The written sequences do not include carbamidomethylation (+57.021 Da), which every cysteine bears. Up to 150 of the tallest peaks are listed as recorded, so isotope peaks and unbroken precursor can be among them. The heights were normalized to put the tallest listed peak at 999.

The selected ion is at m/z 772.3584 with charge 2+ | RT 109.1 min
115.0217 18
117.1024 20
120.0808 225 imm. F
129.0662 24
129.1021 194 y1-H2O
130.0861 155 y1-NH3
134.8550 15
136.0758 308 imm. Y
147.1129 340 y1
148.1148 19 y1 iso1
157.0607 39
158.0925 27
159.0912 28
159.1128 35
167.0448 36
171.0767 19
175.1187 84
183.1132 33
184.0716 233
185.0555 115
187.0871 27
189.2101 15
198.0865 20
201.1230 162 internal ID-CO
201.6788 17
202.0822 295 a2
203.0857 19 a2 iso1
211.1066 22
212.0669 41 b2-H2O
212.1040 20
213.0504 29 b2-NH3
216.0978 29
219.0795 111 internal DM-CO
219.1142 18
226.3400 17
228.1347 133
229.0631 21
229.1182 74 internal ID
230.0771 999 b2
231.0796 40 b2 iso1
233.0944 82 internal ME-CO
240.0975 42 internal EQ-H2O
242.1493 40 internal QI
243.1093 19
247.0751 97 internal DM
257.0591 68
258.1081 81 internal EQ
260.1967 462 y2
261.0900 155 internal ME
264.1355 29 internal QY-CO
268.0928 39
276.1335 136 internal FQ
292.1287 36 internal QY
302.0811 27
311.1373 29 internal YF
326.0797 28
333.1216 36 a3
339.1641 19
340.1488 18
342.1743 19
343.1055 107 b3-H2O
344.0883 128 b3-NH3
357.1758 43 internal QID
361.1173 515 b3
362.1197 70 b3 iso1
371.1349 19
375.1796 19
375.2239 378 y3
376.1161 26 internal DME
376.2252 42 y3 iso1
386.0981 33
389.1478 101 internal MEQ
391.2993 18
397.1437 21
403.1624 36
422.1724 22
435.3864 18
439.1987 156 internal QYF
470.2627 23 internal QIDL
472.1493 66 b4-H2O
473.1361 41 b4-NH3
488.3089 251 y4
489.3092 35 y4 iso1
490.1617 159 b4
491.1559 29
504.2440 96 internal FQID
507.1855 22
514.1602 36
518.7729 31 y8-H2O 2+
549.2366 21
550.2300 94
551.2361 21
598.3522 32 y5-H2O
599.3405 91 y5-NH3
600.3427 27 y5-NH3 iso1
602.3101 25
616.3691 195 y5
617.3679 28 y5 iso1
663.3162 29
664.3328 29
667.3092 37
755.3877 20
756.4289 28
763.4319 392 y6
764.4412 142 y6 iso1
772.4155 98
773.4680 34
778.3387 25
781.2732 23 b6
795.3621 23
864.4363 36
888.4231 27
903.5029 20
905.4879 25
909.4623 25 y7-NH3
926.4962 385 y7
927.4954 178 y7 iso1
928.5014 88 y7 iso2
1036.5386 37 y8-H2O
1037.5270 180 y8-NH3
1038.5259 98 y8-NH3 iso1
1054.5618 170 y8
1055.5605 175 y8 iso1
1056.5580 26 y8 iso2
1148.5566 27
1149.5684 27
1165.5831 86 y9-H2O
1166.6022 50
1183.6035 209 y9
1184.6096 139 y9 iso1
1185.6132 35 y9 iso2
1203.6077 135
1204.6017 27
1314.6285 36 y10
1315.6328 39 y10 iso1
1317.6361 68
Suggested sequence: NDMEQYFQIDLK
Confidence: 99%
Chemical formula: C68H102N16O23S
Mass error: -0.1 ppm
Bonds covered: 10 of 11
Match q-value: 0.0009
Organism: Nematostella vectensis
Peptide ends: one end was not made by the enzyme
Order taken from the database: N1-D2

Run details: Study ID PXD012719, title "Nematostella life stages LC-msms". Material from Nematostella vectensis was analysed. The proteins had been digested by trypsin. Fragmentation by HCD; spectra measured on Q Exactive.